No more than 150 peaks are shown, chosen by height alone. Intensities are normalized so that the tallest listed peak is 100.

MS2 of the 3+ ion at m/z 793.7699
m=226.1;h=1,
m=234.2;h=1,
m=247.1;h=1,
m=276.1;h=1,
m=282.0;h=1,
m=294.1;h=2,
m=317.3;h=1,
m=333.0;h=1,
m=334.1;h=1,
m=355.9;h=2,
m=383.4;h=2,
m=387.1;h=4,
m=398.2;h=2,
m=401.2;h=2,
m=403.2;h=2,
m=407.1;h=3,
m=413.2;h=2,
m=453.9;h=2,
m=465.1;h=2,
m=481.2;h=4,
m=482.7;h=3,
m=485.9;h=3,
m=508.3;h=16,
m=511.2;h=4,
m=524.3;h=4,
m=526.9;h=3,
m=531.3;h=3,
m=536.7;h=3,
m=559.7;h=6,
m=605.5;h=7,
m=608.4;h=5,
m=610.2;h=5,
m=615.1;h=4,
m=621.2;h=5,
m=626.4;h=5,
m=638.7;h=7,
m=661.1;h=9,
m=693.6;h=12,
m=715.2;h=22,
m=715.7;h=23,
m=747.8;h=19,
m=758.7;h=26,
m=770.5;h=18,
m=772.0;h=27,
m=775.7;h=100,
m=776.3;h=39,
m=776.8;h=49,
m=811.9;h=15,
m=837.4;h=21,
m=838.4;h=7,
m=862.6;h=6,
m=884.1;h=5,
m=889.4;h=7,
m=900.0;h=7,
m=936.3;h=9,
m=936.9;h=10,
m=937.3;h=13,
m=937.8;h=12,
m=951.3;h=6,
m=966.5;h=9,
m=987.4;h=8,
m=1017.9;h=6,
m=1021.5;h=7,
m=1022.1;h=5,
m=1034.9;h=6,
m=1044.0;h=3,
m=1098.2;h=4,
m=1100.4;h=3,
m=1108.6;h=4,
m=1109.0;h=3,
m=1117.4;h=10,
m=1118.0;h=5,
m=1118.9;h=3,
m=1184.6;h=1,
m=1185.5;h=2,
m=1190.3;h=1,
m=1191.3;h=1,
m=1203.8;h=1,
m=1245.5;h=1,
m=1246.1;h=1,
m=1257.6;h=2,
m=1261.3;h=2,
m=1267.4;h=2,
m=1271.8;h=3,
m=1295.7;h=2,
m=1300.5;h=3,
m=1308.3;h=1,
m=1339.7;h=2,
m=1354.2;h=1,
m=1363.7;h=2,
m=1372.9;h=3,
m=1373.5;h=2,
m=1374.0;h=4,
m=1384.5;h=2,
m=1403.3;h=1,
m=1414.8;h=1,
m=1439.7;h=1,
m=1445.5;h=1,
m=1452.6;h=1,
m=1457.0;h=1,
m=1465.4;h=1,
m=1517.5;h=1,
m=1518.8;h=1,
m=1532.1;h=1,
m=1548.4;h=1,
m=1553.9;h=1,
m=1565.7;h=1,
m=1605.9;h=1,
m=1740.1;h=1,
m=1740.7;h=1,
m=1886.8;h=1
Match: TLNDIFHGIYALALSELTIFK
Estimated probability: 99%
Alternative assignments: none
Calculated mass: 2378.2886 Da | Precursor error: -0.3 ppm | Bond coverage: 7 of 20 | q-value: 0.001 | Protein's organism: Saccharomyces cerevisiae
Ions assigned:
772.0 b14++
715.7 b13++
837.4 y7
508.3 y4
1117.4 b20++ or y10-NH3
936.9 b17++
1021.5 y9
621.2 y5
608.4 y16+++
511.2 y9++
407.1 y3

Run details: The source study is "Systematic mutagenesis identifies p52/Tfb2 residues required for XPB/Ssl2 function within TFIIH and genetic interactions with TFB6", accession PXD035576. Organism: Saccharomyces cerevisiae. Sample details: material: Rad3-protein A immunoprecipitate (TFIIH) from whole-cell extract; medium: CSM minus leucine; extract: IgG pull-down, TEV elution, trypsin digest. Protease: trypsin. Acquired on Orbitrap Eclipse. The fragment scans are low resolution (about ±0.5 m/z).